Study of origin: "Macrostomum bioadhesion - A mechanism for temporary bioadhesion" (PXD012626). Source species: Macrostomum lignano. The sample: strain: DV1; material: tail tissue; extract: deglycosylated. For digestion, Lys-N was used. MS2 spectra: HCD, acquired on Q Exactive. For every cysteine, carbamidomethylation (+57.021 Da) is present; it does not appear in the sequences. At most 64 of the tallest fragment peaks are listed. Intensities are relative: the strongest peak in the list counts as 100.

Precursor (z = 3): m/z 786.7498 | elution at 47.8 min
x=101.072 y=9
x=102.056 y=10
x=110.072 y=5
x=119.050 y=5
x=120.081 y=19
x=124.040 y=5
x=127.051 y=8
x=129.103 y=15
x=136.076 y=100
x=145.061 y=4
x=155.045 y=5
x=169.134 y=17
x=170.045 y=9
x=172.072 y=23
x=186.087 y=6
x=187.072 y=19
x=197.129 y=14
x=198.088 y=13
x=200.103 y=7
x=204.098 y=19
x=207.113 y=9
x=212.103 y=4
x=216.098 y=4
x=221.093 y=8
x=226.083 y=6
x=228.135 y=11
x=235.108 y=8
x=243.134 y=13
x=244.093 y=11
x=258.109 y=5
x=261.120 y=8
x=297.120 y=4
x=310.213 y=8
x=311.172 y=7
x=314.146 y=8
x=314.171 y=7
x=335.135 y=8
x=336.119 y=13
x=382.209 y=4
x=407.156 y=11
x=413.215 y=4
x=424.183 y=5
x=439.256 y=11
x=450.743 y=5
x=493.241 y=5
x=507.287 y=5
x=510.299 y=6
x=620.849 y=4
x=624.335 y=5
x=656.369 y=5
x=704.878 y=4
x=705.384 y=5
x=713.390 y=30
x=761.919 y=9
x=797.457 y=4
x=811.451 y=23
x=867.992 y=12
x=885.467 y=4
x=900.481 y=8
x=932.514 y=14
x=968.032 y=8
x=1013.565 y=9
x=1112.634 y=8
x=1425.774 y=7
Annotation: 204.098 y(2) +NA, 261.120 y(3) +G, 424.183 y(4) +Y, 129.103 b(2)(2+) +KK, 900.481 b(8), 450.743 b(8)(2+), 1013.565 b(9) +I, 507.287 b(9)(2+), 1112.634 b(10) +V, 620.849 b(11)(2+) +Q, 656.369 b(12)(2+) +A, 1425.774 b(13) +N, 713.390 b(13)(2+), 761.919 b(14)(2+) +P, 811.451 b(15)(2+) +V, 867.992 b(16)(2+) +L, 932.514 b(17)(2+) +E, 968.032 b(18)(2+) +A, 186.087 y(2)-H2O, 187.072 y(2)-NH3, 244.093 y(3)-NH3, 407.156 y(4)-NH3, 704.878 b(13)-NH3(2+), 127.051 int GS-H2O, 145.061 int GS, 169.134 int PV-CO, 172.072 int GN, 197.129 int PV, 200.103 int QA, 207.113 int AY-CO, 212.103 int NP, 221.093 int YG, 228.135 int VQ, 235.108 int AY, 243.134 int LE, 258.109 int EQ, 310.213 int PVL, 311.172 int NPV, 314.146 int QAN, 314.171 int LEA, 335.135 int YGN, 382.209 int ANPV, 413.215 int VQAN, 439.256 int PVLE, 101.072 Imm-Q, 102.056 Imm-E, 136.076 Imm-Y, 705.384 b(13)-NH3(2+) M+1
Best candidate: KKGSLEEQIVQANPVLEAYGNA, 0.99
PTMs: none; Formula: C103H168N28O35; Matched intensity: 83%; Cleavages seen: 14 of 21; Measured neutral mass: 2357.228 Da; Residues the ladder does not order: G3-Q8, N21-A22